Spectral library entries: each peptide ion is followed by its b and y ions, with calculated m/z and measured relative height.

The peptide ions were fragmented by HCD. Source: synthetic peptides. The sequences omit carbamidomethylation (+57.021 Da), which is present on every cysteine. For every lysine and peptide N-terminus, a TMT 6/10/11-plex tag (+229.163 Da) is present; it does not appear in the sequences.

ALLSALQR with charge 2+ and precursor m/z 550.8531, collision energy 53
175.1190	1000 (y1+)
301.2073	1000 (b1+)
303.1775	120 (y2+)
414.2914	940 (b2+)
416.2616	50 (y3+)
487.2987	50 (y4+)
527.3754	510 (b3+)
574.3307	60 (y5+)
614.4075	570 (b4+)
685.4446	110 (b5+)
687.4148	30 (y6+)
800.4988	20 (y7+)

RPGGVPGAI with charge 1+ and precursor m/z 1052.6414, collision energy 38
203.1390	30 (y2+)
260.1605	40 (y3+)
357.2133	710 (y4+)
386.2713	1000 (b1+)
456.2816	40 (y5+)
540.3455	50 (b3+)
597.3670	140 (b4+)
667.3774	200 (y8+)
696.4354	130 (b5+)
850.5096	50 (b7+)
921.5468	50 (b8+)

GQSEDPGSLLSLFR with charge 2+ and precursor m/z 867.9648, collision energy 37
175.1190	130 (y1+)
287.1917	70 (b1+)
322.1874	30 (y2+)
415.2502	90 (b2+)
435.2714	20 (y3+)
502.2823	40 (b3+)
522.3035	30 (y4+)
631.3249	90 (b4+)
635.3875	20 (y5+)
746.3518	820 (b5+)
748.4716	20 (y6+)
835.5036	10 (y7+)
892.5251	10 (y8+)
900.4260	30 (b7+)
987.4581	70 (b8+)
989.5778	1000 (y9+)
1100.5421	60 (b9+)
1104.6047	30 (y10+)
1213.6262	30 (b10+)
1233.6473	10 (y11+)
1300.6582	20 (b11+)
1320.6794	30 (y12+)
1448.7380	10 (y13+)
1560.8107	20 (b13+)

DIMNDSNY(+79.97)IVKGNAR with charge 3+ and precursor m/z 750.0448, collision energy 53
175.1190	220 (y1+)
246.1561	60 (y2+)
345.1971	1000 (b1+)
360.1990	20 (y3+)
417.2205	90 (y4+)
458.2812	330 (b2+)
589.3217	140 (b3+)
703.3646	60 (b4+)
818.3915	100 (b5+)
905.4236	20 (b6+)
1019.4666	20 (b7+)